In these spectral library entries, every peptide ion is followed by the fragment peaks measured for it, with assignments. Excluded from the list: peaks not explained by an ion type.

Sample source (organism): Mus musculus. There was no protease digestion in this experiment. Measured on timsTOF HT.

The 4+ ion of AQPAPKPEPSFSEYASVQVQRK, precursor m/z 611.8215
329.700; 89 = y5++ | 422.755; 107 = y7++ |
431.274; 386 = y3 | 451.186; 72 = int SFSE |
452.248; 94 = int PKPE | 530.339; 463 = y4 |
539.806; 457 = y9++ | 647.835; 99 = y11++ |
658.397; 470 = y5 | 716.715; 86 = y19+++ |
749.065; 84 = y20+++ | 749.397; 192 = y20+++ iso1 |
757.466; 226 = y6 | 813.415; 374 = y14++ |
827.473; 109 = y7-NH3 | 844.500; 999 = y7 |
915.532; 228 = y8 | 916.537; 239 = y8 iso1 |
926.466; 434 = y16++ | 1078.601; 139 = y9
Est. probability: 0.99